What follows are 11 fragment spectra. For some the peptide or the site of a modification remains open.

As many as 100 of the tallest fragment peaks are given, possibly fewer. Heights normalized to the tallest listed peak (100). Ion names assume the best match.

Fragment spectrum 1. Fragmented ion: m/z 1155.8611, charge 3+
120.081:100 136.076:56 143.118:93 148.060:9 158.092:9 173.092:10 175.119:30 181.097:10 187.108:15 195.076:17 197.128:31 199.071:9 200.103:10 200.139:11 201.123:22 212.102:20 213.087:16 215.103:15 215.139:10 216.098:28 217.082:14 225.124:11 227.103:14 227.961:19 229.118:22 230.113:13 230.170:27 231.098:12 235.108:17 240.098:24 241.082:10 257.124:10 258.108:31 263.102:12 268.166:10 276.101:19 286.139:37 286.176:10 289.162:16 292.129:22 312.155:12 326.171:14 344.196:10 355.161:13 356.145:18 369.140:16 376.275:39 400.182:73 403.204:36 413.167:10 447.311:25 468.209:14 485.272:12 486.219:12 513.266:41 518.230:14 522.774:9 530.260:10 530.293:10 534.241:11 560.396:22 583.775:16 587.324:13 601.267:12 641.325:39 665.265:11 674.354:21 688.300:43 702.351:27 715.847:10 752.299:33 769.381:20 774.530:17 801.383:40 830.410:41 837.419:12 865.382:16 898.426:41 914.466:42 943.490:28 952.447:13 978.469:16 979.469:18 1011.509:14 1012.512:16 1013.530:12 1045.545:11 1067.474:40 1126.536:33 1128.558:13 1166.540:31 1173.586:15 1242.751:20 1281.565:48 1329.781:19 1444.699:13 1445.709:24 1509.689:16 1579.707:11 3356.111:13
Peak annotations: 175.119 = y1 +R, 181.097 = y3²⁺ +DA, 898.426 = y7, 1011.509 = y8 +L, 1166.540 = b9, 1281.565 = b10 +D, 158.092 = y1-NH3, 120.081 = immonium F, 230.170 = cleaved tag, 1012.512 = y8 iso1
ID: [TMT6plex]-NVFATSSDDDPHDMSNLFGSSLFSM[Oxidation]RDAR selected as M+1 (confidence 40%) / [TMT6plex]-NVFATSSDDDPHDM[Oxidation]SNLFGSSLFSMRDAR selected as M+1 (confidence 15%)

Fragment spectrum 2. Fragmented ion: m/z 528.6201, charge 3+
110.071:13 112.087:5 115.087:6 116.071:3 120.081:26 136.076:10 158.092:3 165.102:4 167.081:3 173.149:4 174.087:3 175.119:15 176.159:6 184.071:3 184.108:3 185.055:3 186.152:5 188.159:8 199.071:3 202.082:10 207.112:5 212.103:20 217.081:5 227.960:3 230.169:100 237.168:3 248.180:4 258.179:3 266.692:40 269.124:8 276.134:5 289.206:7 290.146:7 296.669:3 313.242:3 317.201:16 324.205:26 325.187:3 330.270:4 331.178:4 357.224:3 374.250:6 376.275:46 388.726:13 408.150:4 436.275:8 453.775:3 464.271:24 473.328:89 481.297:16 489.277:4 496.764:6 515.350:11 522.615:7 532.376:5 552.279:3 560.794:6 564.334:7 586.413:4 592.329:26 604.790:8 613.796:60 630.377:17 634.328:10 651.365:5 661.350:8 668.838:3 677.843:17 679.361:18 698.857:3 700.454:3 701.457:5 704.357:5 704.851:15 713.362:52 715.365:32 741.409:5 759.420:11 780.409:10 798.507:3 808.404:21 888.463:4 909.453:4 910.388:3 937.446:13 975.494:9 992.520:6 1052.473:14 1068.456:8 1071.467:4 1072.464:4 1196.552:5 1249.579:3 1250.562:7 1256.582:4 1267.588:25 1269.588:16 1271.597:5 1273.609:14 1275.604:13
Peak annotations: 376.275 = y1 +K[TMT6plex], 532.376 = y2 +R, 266.692 = y2²⁺, 324.205 = y3²⁺ +D, 388.726 = y4²⁺ +E, 992.520 = y6 +SE, 496.764 = y6²⁺, 560.794 = y7²⁺ +Q, 634.328 = y8²⁺ +F, 317.201 = b1 +[TMT6plex]-S, 464.271 = b2 +F, 592.329 = b3 +Q, 679.361 = b4 +S, 808.404 = b5 +E, 937.446 = b6 +E, 1052.473 = b7 +D, 604.790 = b8²⁺ +R, 515.350 = y2-NH3, 258.179 = y2-NH3²⁺, 630.377 = y3-NH3, 759.420 = y4-NH3, 888.463 = y5-NH3, 975.494 = y6-NH3, 552.279 = y7-NH3²⁺, 661.350 = b4-H2O, 289.206 = a1, 436.275 = a2, 564.334 = a3, 651.365 = a4, 780.409 = a5, 909.453 = a6, 522.615 = precursor-H2O³⁺, 112.087 = immonium R-NH3, 120.081 = immonium F, 230.169 = cleaved tag
ID: [TMT6plex]-SFQSEEDRK[TMT6plex] (confidence 99%)
Calculated monoisotopic mass: 1582.8357 Da
Precursor mass error: +1.8 ppm
Order taken from the database: none

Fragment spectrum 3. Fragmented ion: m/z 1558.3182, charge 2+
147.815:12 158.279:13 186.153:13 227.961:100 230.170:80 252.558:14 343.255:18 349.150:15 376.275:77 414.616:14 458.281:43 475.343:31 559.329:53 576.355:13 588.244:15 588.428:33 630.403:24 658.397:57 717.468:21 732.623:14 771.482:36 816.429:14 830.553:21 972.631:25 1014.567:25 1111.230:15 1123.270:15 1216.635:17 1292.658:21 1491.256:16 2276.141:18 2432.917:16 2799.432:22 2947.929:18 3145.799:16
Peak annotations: 376.275 = y1 +K[TMT6plex], 475.343 = y2 +V, 588.428 = y3 +L, 717.468 = y4 +E, 830.553 = y5 +L, 972.631 = y7 +AA, 343.255 = b1 +[TMT6plex]-L, 458.281 = b2 +D, 559.329 = b3 +T, 658.397 = b4 +V, 771.482 = b5 +L, 1014.567 = b7 +NE, 1292.658 = b9 +YD, 630.403 = a4, 349.150 = YNA internal, 230.170 = cleaved tag
ID: [TMT6plex]-LDTVLNEYDTESQQYNAALELVK[TMT6plex] selected as M+1 (confidence 95%)
Calculated monoisotopic mass: 3113.6174 Da
Protein match: UDP-glucose:glycoprotein glucosyltransferase (Uggt, Q09332)
Order taken from the database: N6-E7, Y8-D9, T10-N16

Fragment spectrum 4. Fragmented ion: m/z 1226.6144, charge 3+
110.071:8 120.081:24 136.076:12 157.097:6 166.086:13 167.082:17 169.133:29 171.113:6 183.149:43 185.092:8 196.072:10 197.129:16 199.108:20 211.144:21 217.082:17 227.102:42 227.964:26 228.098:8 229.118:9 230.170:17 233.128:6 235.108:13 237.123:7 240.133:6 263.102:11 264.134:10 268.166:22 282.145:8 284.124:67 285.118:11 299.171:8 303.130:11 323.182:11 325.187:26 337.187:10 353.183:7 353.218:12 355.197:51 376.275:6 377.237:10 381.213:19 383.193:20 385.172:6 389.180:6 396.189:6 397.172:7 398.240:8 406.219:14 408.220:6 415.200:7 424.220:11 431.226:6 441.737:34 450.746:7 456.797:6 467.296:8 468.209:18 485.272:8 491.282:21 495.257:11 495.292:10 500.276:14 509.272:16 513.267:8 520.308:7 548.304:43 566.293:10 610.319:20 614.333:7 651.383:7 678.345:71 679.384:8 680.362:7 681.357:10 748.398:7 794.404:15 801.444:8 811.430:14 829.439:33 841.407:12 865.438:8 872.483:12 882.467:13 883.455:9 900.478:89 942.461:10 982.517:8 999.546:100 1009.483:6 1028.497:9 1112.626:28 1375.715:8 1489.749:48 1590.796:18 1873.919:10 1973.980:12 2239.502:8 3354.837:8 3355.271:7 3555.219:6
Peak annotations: 166.086 = y1 +F, 237.123 = y2 +A, 468.209 = y5 +GSS, 678.345 = y7 +PL, 841.407 = y8 +Y, 377.237 = b1 +[TMT6plex]-F, 491.282 = b2 +N, 548.304 = b3 +G, 829.439 = b6 +PPS, 900.478 = b7 +A, 999.546 = b8 +V, 1112.626 = b9 +I, 1489.749 = b12 +DFD, 1590.796 = b13 +T, 1873.919 = b16 +PEG, 811.430 = b6-H2O, 882.467 = b7-H2O, 883.455 = b7-NH3, 982.517 = b8-NH3, 520.308 = a3, 801.444 = a6, 872.483 = a7, 264.134 = PPS-H2O internal, 268.166 = PLG internal, 282.145 = PPS internal, 284.124 = PEG internal, 299.171 = QGL internal, 303.130 = GSSA internal, 325.187 = PVQ internal, 353.183 = PPSA internal, 355.197 = PSAV internal, 381.213 = VPSP internal, 383.193 = PEGV internal, 385.172 = TPEG internal, 398.240 = VQGL internal, 431.226 = YPLG internal, 495.292 = PVQGL internal, 509.272 = PSPVQ internal, 513.267 = PLGSSA internal, 566.293 = PSPVQG internal, 610.319 = PVQGLD internal, 120.081 = immonium F, 136.076 = immonium Y, 230.170 = cleaved tag
ID: [TMT6plex]-FNGPPSAVIDFDTPEGVPSPVQGLDAYPLGSSAF (confidence 90%)
Calculated monoisotopic mass: 3676.8140 Da
Precursor mass error: +2.0 ppm
Order taken from the database: P4-S6, D10-D12, P14-G16, V17-A26, P28-L29, G30-S32

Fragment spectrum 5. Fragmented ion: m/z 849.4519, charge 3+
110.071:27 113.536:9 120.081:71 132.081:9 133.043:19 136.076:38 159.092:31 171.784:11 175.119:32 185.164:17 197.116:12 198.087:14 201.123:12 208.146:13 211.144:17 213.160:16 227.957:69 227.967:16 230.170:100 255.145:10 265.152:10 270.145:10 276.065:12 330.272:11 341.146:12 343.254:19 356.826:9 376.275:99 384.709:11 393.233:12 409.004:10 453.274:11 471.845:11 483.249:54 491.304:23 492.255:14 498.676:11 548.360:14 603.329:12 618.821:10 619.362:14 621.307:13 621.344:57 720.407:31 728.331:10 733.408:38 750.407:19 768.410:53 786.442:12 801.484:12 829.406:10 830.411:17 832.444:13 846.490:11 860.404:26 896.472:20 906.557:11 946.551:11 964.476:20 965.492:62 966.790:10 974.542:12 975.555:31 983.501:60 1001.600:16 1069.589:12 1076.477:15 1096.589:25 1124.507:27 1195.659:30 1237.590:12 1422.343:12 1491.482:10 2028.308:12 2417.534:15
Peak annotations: 376.275 = y1 +K[TMT6plex], 491.304 = y2 +D, 619.362 = y3 +Q, 720.407 = y4 +T, 964.476 = y6 +DE, 1124.507 = y7 +C[Carbamidomethyl], 1237.590 = y8 +I, 393.233 = b1 +[TMT6plex]-Y, 621.344 = b3 +LD, 768.410 = b4 +F, 896.472 = b5 +Q, 983.501 = b6 +S, 1096.589 = b7 +L, 1195.659 = b8 +V, 603.329 = b3-H2O, 750.407 = b4-H2O, 965.492 = b6-H2O, 185.164 = LV-CO internal, 201.123 = SL internal, 213.160 = LV internal, 276.065 = C[Carbamidomethyl]D internal, 120.081 = immonium F, 133.043 = immonium C(cam), 136.076 = immonium Y, 230.170 = cleaved tag
ID: [TMT6plex]-YLDFQSLVLIC[Carbamidomethyl]DETQDK[TMT6plex] selected as M+1 (confidence 99%)
Calculated monoisotopic mass: 2544.3187 Da
Protein match: Nuclear pore complex protein Nup133 (Nup133, Q9VCW3)
Order taken from the database: L2-D3, D12-E13

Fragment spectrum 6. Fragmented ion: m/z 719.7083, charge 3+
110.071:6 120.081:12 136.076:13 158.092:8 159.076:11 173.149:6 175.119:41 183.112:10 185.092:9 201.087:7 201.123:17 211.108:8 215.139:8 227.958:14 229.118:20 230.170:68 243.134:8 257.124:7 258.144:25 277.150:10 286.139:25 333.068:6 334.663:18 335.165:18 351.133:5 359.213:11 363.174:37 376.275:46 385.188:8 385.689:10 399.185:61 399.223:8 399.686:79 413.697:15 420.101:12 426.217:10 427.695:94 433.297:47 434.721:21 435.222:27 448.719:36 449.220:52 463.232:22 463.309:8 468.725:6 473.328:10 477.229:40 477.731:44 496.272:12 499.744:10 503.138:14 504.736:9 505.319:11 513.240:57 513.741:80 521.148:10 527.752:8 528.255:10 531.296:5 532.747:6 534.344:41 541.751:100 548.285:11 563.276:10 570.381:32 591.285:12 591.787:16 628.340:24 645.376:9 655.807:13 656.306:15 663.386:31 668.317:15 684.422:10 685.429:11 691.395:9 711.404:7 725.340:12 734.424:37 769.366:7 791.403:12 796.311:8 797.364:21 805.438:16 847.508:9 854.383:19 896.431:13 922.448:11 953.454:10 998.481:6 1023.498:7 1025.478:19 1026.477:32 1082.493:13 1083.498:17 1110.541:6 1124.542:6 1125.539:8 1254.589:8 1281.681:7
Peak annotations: 376.275 = y1 +K[TMT6plex], 433.297 = y2 +G, 534.344 = y3 +T, 663.386 = y4 +E, 734.424 = y5 +A, 847.508 = y6 +L, 359.213 = b1 +[TMT6plex]-E, 496.272 = b2 +H, 277.150 = b3²⁺ +G, 668.317 = b4 +D, 334.663 = b4²⁺, 797.364 = b5 +E, 399.185 = b5²⁺, 896.431 = b6 +V, 448.719 = b6²⁺, 1082.493 = b7 +E[Carbamidomethyl], 541.751 = b7²⁺, 591.285 = b8²⁺ +V, 655.807 = b9²⁺ +E, 645.376 = y4-H2O, 532.747 = b7-H2O²⁺, 769.366 = a5, 110.071 = immonium H, 230.170 = cleaved tag, 591.787 = b8²⁺ iso1, 656.306 = b9²⁺ iso1, 1083.498 = b7 iso1
ID: [TMT6plex]-EHGDEVE[Carbamidomethyl]VELAETGK[TMT6plex] (confidence 30%) / [TMT6plex]-EHGDE[Carbamidomethyl]VEVELAETGK[TMT6plex] (confidence 15%) / [TMT6plex]-EH[Carbamidomethyl]GDEVEVELAETGK[TMT6plex] (confidence 10%) / [TMT6plex]-EHGDEVEVE[Carbamidomethyl]LAETGK[TMT6plex] (confidence 5%)

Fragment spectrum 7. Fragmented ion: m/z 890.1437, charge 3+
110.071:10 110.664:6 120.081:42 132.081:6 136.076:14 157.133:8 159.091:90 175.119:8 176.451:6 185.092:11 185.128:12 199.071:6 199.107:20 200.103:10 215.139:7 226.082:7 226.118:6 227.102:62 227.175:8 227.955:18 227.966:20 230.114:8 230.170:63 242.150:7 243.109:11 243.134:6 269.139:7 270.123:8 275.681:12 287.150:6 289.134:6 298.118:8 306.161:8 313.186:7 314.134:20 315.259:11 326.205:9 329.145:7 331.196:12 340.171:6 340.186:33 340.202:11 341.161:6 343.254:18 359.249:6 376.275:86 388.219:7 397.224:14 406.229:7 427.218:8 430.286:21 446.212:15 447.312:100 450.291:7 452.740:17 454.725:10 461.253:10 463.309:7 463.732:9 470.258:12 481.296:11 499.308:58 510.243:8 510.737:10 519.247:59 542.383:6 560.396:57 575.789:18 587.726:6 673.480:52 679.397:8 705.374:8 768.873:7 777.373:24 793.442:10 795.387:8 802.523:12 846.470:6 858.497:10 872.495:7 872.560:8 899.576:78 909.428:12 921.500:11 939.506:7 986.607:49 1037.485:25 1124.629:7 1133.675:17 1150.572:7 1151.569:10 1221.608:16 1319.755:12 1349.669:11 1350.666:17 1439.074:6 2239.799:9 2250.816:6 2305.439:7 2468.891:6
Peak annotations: 376.275 = y1 +K[TMT6plex], 447.312 = y2 +A, 560.396 = y3 +L, 673.480 = y4 +L, 802.523 = y5 +E, 899.576 = y6 +P, 450.291 = y6²⁺, 986.607 = y7 +S, 1133.675 = y8 +F, 1319.755 = y9 +W, 343.254 = b1 +[TMT6plex]-I, 430.286 = b2 +S, 795.387 = b5 +S[Phospho]PT, 909.428 = b6 +N, 1037.485 = b7 +Q, 1150.572 = b8 +L, 1221.608 = b9 +A, 1349.669 = b10 +Q, 359.249 = y1-NH3, 542.383 = y3-H2O, 499.308 = b3-H3PO4, 777.373 = b5-H2O, 939.506 = b7-H3PO4, 315.259 = a1, 157.133 = LA-CO internal, 185.092 = SP internal, 185.128 = LA internal, 199.107 = PT internal, 200.103 = AQ internal, 215.139 = EL-CO internal, 227.102 = PE internal, 227.175 = LL internal, 242.150 = QL internal, 243.109 = NQ internal, 243.134 = EL internal, 313.186 = QLA internal, 314.134 = SPE internal, 340.186 = PEL internal, 427.218 = SPEL internal, 120.081 = immonium F, 159.091 = immonium W, 230.170 = cleaved tag, 1350.666 = b10 iso1
ID: [TMT6plex]-ISS[Phospho]PTNQLAQWFSPELLAK[TMT6plex] (confidence 95%)
Calculated monoisotopic mass: 2667.4079 Da
Precursor mass error: +0.5 ppm
Order taken from the database: S3-T5

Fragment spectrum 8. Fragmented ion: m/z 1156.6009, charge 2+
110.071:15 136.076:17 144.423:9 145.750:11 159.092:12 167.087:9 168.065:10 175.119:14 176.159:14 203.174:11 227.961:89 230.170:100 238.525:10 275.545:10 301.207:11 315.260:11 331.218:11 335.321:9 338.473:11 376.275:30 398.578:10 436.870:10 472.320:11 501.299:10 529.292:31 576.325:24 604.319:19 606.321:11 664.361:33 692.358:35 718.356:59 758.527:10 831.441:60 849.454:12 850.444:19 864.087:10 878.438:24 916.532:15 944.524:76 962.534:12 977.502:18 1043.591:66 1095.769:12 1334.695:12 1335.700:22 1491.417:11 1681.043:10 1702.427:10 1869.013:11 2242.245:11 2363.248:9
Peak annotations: 376.275 = y1 +K[TMT6plex], 849.454 = y5, 962.534 = y6 +L, 1334.695 = y10, 301.207 = b1 +[TMT6plex]-A, 529.292 = b3 +NN, 692.358 = b4 +Y, 878.438 = b5 +W, 977.502 = b6 +V, 831.441 = y5-H2O, 944.524 = y6-H2O, 501.299 = a3, 664.361 = a4, 850.444 = a5, 136.076 = immonium Y, 159.092 = immonium W, 230.170 = cleaved tag, 1335.700 = y10 iso1
ID: [TMT6plex]-ANNYWVGSIDLTENEK[TMT6plex] selected as M+1 (confidence 99%)
Calculated monoisotopic mass: 2310.1898 Da
Protein match: Dihydropteridine reductase (Dhpr, Q9VSU6)
Order taken from the database: G7-D10, T12-E15

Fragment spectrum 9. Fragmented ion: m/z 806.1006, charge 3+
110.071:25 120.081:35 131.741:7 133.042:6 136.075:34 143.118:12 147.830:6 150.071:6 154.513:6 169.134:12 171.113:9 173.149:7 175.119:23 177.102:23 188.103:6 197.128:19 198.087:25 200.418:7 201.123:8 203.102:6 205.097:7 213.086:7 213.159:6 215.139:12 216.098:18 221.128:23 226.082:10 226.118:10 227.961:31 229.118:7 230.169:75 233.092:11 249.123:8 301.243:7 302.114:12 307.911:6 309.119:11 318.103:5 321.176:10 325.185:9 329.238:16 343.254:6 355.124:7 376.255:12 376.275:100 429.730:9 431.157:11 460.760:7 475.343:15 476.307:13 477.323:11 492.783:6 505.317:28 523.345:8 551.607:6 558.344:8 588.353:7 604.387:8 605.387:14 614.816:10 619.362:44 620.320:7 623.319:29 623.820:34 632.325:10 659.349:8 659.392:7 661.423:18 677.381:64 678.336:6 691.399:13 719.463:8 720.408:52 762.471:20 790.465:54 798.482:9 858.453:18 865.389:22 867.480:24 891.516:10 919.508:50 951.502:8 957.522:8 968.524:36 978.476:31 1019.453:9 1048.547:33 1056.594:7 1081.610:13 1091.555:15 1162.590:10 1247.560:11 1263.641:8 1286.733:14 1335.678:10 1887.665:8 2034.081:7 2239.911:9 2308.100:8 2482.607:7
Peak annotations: 376.275 = y1 +K[TMT6plex], 505.317 = y2 +E, 619.362 = y3 +N, 720.408 = y4 +T, 867.480 = y5 +F, 968.524 = y6 +T, 1081.610 = y7 +I, 329.238 = b1 +[TMT6plex]-V, 476.307 = b2 +F, 677.381 = b5 +GSG, 790.465 = b6 +L, 919.508 = b7 +E, 1048.547 = b8 +E, 1162.590 = b9 +N, 1263.641 = b10 +T, 951.502 = y6-NH3, 301.243 = a1, 762.471 = a6, 891.516 = a7, 120.081 = immonium F, 230.169 = cleaved tag
ID: [TMT6plex]-VFGSGLEENTAITFTNEK[TMT6plex] selected as M+1 (confidence 99%)
Calculated monoisotopic mass: 2414.2735 Da
Order taken from the database: G3-G5

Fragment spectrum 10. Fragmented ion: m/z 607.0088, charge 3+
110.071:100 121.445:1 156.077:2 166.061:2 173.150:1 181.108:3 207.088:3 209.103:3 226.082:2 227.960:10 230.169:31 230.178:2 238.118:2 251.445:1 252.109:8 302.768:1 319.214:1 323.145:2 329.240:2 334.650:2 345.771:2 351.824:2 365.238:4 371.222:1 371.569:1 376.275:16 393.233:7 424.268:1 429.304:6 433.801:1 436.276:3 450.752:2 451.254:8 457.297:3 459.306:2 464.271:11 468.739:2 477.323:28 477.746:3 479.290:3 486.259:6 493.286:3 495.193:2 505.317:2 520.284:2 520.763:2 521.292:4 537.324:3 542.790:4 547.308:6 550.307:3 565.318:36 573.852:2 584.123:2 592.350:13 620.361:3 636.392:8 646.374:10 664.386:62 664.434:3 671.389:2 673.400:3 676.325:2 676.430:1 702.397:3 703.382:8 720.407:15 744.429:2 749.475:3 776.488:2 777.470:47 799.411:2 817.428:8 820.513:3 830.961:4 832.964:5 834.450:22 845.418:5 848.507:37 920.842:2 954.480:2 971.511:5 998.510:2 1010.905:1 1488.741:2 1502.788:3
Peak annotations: 376.275 = y1 +K[TMT6plex], 477.323 = y2 +T, 592.350 = y3 +D, 720.407 = y4 +Q, 834.450 = y5 +N, 971.511 = y6 +H, 486.259 = y6²⁺, 393.233 = b1 +[TMT6plex]-Y, 464.271 = b2 +A, 565.318 = b3 +T, 664.386 = b4 +V, 777.470 = b5 +I, 848.507 = b6 +A, 493.286 = b7²⁺ +H, 550.307 = b8²⁺ +N, 702.397 = y4-H2O, 703.382 = y4-NH3, 817.428 = y5-NH3, 954.480 = y6-NH3, 477.746 = y6-NH3²⁺, 547.308 = b3-H2O, 646.374 = b4-H2O, 365.238 = a1, 436.276 = a2, 537.324 = a3, 636.392 = a4, 749.475 = a5, 820.513 = a6, 181.108 = AH-CO internal, 209.103 = AH internal, 252.109 = HN internal, 323.145 = AHN internal, 495.193 = HNQD internal, 110.071 = immonium H, 230.169 = cleaved tag
ID: [TMT6plex]-YATVIAHNQDTK[TMT6plex] (confidence 99%)
Calculated monoisotopic mass: 1818.0041 Da
Precursor mass error: +0.2 ppm
Order taken from the database: none

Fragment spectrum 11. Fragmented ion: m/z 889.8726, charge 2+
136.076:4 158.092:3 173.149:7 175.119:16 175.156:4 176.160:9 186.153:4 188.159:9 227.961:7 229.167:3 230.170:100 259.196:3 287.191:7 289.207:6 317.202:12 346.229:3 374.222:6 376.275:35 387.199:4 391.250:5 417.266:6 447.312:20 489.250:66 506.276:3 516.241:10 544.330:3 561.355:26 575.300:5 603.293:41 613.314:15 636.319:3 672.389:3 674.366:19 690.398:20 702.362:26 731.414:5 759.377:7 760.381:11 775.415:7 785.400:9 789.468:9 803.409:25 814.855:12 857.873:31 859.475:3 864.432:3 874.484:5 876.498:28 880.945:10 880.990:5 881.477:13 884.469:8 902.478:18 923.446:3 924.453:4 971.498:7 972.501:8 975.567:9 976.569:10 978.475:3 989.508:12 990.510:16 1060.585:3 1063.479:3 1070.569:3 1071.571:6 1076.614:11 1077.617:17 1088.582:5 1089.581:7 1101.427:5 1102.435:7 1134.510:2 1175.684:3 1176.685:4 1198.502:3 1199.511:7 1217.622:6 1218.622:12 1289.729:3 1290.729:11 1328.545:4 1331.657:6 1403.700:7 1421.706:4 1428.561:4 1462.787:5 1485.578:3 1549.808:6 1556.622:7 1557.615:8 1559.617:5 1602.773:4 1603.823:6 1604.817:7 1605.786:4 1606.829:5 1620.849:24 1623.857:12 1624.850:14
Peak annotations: 175.119 = y1 +R, 287.191 = b1 +[TMT6plex]-G, 613.314 = b4 +PND, 760.381 = b5 +F, 923.446 = b6 +Y, 1198.502 = b8 +C[Carbamidomethyl]D, 158.092 = y1-NH3, 387.199 = y3-CH4SO, 516.241 = y4-CH4SO, 1101.427 = y8-CH4SO, 259.196 = a1, 136.076 = immonium Y, 230.170 = cleaved tag, 924.453 = b6 iso1, 1102.435 = y8-CH4SO iso1, 1199.511 = b8 iso1
ID: [TMT6plex]-GPNDFYC[Carbamidomethyl]DEM[Oxidation]ER selected as M+1 (confidence 65%)

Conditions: The sample comes from Drosophila melanogaster. Sample details: material: embryos; time: 18-24 h after egg laying; extract: anti-HA immunoprecipitation; mixed conditions: BRWD3-HA IP and Oregon-R control IP, 3 replicates each. Protease for the digest: trypsin. Measured on Orbitrap Fusion (HCD).